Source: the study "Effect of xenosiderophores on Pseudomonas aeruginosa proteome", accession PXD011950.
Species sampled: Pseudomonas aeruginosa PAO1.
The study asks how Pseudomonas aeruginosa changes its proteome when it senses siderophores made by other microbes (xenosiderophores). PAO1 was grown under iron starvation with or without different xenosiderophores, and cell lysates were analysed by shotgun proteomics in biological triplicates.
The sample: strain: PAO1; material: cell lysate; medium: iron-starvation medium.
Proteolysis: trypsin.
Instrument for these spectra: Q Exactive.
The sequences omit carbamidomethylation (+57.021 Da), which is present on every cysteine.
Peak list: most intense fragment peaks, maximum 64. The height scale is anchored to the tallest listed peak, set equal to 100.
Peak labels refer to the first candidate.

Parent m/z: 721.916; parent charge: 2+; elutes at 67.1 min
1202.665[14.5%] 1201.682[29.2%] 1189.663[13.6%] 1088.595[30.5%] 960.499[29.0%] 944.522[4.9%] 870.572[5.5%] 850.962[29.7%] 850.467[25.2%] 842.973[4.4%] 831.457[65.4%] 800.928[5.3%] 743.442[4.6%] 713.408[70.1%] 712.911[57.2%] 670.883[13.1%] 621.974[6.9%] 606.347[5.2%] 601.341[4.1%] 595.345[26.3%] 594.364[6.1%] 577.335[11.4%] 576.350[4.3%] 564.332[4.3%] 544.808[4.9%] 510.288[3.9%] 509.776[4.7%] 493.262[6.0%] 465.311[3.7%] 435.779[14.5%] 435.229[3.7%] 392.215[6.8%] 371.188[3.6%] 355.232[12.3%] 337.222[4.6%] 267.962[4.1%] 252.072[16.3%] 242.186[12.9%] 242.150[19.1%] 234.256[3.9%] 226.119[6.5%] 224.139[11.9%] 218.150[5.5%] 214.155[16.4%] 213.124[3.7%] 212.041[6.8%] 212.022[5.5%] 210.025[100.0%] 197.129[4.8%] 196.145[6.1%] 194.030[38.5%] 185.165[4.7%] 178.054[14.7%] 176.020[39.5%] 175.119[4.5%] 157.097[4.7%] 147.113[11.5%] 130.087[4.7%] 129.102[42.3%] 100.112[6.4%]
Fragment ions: 147.113: y(1) +K, 218.150: y(2) +A, 392.215: y(4) +SS, 493.262: y(5) +T, 606.347: y(6) +L, 831.457: y(8) +PQ, 960.499: y(9) +E, 1088.595: y(10) +K, 544.808: y(10)++, 1201.682: y(11) +L, 601.341: y(11)++, 242.150: b(2) +QL, 355.232: b(3) +L, 129.102: y(1)-H2O, 130.087: y(1)-NH3, 224.139: b(2)-H2O, 337.222: b(3)-H2O, 594.364: b(5)-H2O, 595.345: b(5)-NH3, 214.155: a(2), 712.911: prec-H2O++, 713.408: prec-NH3++, 226.119: internal-PQ, 242.186: internal-LK
Top hit: QLLKEPQLTSSAK (almost certain)
Mods: none | Calculated mass: 1441.8140 Da | Explained intensity: 52% | Bond coverage: 9 of 12 | Protein's organism: Pseudomonas aeruginosa | Neutral mass: 1441.817 Da